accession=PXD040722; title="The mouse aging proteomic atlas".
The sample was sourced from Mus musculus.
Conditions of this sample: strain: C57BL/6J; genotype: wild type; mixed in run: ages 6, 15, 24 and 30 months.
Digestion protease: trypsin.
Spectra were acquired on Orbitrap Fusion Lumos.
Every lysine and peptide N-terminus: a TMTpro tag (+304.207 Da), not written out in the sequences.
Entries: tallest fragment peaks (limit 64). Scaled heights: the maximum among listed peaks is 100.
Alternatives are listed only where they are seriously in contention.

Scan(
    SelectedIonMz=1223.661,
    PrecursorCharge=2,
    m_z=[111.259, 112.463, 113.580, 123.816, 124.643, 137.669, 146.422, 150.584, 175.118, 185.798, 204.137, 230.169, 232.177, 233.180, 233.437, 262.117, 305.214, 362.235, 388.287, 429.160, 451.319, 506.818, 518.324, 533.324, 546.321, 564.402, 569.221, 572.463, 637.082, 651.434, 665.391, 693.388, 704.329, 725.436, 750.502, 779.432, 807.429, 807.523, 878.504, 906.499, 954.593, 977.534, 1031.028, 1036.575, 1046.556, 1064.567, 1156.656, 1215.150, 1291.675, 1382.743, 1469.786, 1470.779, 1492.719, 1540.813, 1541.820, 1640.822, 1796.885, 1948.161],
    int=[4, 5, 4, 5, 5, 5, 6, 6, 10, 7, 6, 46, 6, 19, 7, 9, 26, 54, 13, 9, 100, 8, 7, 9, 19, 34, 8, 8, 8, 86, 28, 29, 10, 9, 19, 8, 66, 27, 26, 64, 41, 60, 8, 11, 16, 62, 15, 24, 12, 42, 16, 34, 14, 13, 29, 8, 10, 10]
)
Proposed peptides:
1) GPSFNVASPESDFGVSLK (confidence 99%)
PTMs: only the fixed ones | Elemental formula: C98[13C]14H174N22[15N]4O34 | Explained intensity: 74% | Source protein: AHNAK nucleoprotein (Ahnak, E9Q616) | Organism: Mus musculus | Neutral mass: 2445.307 Da
Annotation:
* 451.319 = y1
* 564.402 = y2
* 651.434 = y3
* 750.502 = y4
* 807.523 = y5
* 954.593 = y6
* 1156.656 = y8
* 1382.743 = y10
* 1469.786 = y11
* 1540.813 = y12
* 362.235 = b1
* 546.321 = b3
* 693.388 = b4
* 807.429 = b5
* 906.499 = b6
* 977.534 = b7
* 1064.567 = b8
* 1492.719 = b12
* 1046.556 = b8-18
* 518.324 = a3
* 665.391 = a4
* 779.432 = a5
* 878.504 = a6
* 1036.575 = a8
* 1215.150 = precursor-17^2
* 262.117 = FN internal
* 429.160 = PESD internal
* 305.214 = intact tag